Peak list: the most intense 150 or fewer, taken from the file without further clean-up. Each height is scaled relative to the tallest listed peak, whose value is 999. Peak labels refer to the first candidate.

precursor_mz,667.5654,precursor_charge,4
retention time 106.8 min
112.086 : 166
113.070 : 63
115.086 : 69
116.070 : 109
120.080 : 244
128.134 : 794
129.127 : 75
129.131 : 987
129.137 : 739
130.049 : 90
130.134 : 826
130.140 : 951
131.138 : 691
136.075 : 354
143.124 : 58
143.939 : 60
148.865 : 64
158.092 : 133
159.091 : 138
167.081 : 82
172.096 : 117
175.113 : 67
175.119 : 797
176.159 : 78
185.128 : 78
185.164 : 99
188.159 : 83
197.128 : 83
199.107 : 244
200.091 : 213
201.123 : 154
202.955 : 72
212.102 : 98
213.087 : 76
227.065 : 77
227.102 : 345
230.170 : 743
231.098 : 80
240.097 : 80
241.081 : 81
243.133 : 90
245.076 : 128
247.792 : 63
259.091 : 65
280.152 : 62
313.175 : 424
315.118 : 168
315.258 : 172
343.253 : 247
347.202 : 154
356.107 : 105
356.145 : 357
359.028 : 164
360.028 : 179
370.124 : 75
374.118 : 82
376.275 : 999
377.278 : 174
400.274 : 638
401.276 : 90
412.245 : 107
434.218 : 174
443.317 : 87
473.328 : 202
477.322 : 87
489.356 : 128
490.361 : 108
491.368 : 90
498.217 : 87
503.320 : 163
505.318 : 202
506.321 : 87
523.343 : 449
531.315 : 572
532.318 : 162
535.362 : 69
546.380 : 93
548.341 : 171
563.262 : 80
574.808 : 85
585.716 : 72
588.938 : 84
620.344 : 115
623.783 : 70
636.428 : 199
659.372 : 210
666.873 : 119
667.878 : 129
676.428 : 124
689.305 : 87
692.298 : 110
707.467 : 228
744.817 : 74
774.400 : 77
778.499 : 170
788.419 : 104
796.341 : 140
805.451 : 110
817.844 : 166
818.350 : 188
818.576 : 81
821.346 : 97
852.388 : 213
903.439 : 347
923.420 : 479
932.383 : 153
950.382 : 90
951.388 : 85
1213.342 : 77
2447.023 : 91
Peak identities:
ion	m/z
y1	175.119
y3	434.218
y4	563.262
y5	692.298
y6	821.346
y7	950.382
y13^3	588.938
b1	343.253
b2	400.274
b3	531.315
b4	659.372
b5	788.419
b6	903.439
y1-17	158.092
y7-18	932.383
y12-17^2	817.844
a1	315.258
a3	503.320
Imm-R-17	112.086
cleaved tag	230.170
reporter	128.134
reporter	129.127
reporter	129.131
reporter	129.137
reporter	130.134
reporter	130.140
reporter	131.138
b2 isotope	401.276
b3 isotope	532.318
y12-17^2 isotope	818.350
y7 isotope	951.388
Match: [TMT6plex]-LGMQEDLEEMRREEEEMQR [99%]
Modifications: a TMT 6/10/11-plex tag on the N-terminus; Formula: C104[13C]4H180N31[15N]O40S3; Monoisotopic mass: 2666.2301 Da; Cleavages seen: 12 of 18; From protein: Protein SPT2 homolog (SPTY2D1, Q68D10); Position in protein: 658-676; Taxon: Homo sapiens; Observed mass: 2666.232 Da; Stretches of unproven order: L7-R12, M17-Q18

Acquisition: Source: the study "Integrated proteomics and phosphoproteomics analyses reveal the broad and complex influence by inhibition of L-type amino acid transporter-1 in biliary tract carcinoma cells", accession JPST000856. The sample comes from Homo sapiens. Proteins were subjected to digestion with trypsin. The instrument was Q Exactive.